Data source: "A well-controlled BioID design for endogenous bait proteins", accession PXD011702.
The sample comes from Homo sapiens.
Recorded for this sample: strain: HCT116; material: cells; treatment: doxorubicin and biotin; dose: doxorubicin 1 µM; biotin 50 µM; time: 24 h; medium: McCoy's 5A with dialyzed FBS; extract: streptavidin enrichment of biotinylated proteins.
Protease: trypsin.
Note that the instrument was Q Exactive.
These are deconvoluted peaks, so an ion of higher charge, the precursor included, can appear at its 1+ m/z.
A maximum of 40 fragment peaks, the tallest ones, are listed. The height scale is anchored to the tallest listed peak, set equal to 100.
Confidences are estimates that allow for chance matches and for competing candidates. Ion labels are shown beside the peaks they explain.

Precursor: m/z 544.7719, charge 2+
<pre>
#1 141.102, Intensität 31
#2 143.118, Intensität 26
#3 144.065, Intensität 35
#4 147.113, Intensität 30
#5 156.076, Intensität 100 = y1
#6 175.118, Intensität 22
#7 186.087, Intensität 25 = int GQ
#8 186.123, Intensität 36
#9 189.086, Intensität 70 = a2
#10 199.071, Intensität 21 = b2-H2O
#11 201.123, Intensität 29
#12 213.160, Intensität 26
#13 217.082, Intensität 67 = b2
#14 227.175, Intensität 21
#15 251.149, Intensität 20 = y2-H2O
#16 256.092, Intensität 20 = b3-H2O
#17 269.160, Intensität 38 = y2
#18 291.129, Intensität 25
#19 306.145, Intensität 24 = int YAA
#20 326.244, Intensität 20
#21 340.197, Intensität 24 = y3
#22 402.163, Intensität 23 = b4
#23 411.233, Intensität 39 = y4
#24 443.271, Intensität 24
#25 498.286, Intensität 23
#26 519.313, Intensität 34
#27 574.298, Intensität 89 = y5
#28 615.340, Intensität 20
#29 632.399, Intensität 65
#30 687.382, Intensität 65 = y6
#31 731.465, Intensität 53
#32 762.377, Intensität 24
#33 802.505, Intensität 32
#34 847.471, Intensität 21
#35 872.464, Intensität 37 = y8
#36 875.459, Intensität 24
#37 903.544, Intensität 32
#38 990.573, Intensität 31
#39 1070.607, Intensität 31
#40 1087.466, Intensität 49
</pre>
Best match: DTGQLYAALH
Est. probability: 99%
Formula: C48H73N13O16
Calculated monoisotopic mass: 1087.5298 Da
Error: -0.5 ppm
Intensity explained: 46%
Bond coverage: 7 of 9
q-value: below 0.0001
Observed mass: 1087.529 Da